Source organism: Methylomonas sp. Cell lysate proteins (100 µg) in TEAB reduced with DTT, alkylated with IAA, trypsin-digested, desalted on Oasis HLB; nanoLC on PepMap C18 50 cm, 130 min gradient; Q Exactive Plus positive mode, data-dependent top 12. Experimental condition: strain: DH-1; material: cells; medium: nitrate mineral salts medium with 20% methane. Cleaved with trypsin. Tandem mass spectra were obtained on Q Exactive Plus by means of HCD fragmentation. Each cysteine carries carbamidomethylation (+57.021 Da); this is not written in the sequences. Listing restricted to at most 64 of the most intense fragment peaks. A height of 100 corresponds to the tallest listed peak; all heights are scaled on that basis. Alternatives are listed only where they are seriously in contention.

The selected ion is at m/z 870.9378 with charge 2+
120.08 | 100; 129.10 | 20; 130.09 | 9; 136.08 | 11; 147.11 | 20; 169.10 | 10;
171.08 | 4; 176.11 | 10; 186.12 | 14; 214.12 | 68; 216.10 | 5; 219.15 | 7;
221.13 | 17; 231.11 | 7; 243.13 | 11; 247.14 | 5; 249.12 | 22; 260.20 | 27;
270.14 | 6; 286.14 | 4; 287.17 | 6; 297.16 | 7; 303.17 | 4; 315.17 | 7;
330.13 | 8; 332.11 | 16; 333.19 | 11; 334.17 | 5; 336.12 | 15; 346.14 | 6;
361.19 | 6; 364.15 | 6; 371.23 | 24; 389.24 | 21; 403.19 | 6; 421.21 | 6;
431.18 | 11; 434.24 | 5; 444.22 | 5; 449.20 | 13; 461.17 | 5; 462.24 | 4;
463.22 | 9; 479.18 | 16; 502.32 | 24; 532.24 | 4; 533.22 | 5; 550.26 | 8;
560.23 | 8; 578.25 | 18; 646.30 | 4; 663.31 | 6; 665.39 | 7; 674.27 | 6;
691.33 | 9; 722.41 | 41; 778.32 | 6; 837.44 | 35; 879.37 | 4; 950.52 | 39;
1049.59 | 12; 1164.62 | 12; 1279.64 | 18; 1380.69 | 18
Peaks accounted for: 147.11 y1 | 260.20 y2 | 389.24 y3 | 502.32 y4 | 665.39 y5 | 722.41 y6 | 837.44 y7 | 950.52 y8 | 1049.59 y9 | 1164.62 y10 | 1279.64 y11 | 1380.69 y12 | 214.12 b3 | 361.19 b4 | 462.24 b5 | 129.10 y1-H2O | 130.09 y1-NH3 | 371.23 y3-H2O | 444.22 b5-H2O | 674.27 b7-H2O | 186.12 a3 | 333.19 a4 | 434.24 a5 | 219.15 internal-VF-CO | 221.13 internal-FT-CO | 231.11 internal-FT-H2O | 243.13 internal-IE | 247.14 internal-VF | 249.12 internal-FT | 286.14 internal-IDG | 330.13 internal-DDV | 332.11 internal-TDD | 336.12 internal-DGY | 346.14 internal-FTD-H2O | 364.15 internal-FTD | 431.18 internal-TDDV | 449.20 internal-IDGY | 463.22 internal-VFTD | 479.18 internal-FTDD | 120.08 immonium F | 136.08 immonium Y
Suggested sequence: GGVFTDDVIDGYIELK
Reliability: 0.99
Modifications: none; Chemical formula: C79H121N17O27; Calculated mass: 1739.8618 Da; Explained intensity: 83%; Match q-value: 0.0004